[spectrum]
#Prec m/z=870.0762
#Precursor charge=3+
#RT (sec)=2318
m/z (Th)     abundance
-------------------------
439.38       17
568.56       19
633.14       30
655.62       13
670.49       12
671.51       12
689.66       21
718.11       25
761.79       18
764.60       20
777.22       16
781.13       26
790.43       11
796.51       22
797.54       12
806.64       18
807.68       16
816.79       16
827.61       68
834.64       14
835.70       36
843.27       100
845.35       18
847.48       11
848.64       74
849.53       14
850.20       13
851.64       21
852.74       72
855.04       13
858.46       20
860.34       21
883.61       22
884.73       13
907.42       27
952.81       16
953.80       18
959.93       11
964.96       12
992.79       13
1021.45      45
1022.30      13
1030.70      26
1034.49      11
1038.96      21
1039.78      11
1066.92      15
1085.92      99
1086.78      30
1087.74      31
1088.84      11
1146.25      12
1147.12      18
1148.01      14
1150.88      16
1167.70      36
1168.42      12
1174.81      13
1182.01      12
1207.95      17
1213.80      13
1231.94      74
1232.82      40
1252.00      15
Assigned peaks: 439.38 = y3, 568.56 = y4, 633.14 = b12 2+, 689.66 = b13 2+, 718.11 = b14 2+, 761.79 = b15 2+, 764.60 = b6, 796.51 = y6, 797.54 = y6 isotope, 883.61 = y7, 884.73 = y7 isotope, 907.42 = b18 2+, 992.79 = b8, 1021.45 = b20 2+, 1030.70 = y8, 1085.92 = b21 2+, 1087.74 = y9, 1088.84 = y9 isotope, 1174.81 = y10, 1231.94 = b23 2+
Likeliest peptide: NNH[Carbamidomethyl]EVLVESGAGLGSGFSDLEYEK (0.20); else [Carbamidomethyl]-NNHEVLVESGAGLGSGFSDLEYEK (0.20); else NNHE[Carbamidomethyl]VLVESGAGLGSGFSDLEYEK (0.10); else NNHEVLVE[Carbamidomethyl]SGAGLGSGFSDLEYEK (0.05)
Precursor neutral mass: 2607.207 Da

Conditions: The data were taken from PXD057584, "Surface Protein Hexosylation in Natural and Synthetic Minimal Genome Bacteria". The study's record names Mycoplasmoides genitalium G37 and Mycoplasma mycoides subsp. capri str. GM12. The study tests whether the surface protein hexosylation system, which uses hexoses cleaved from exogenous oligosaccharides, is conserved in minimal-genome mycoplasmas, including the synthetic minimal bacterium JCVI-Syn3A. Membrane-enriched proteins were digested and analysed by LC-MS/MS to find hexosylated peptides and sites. Sample details: strain: JCVI-Syn3A; material: membrane-enriched cell fraction; genotype: synthetic minimal genome; medium: SP4 medium with 3 mg/mL maltose; time: stationary phase; extract: trypsin/Lys-C digest, C18 cleanup. Digest: trypsin. Recorded on LTQ Orbitrap Velos Pro. Fragments were measured at unit resolution, so match them within 0.5 m/z.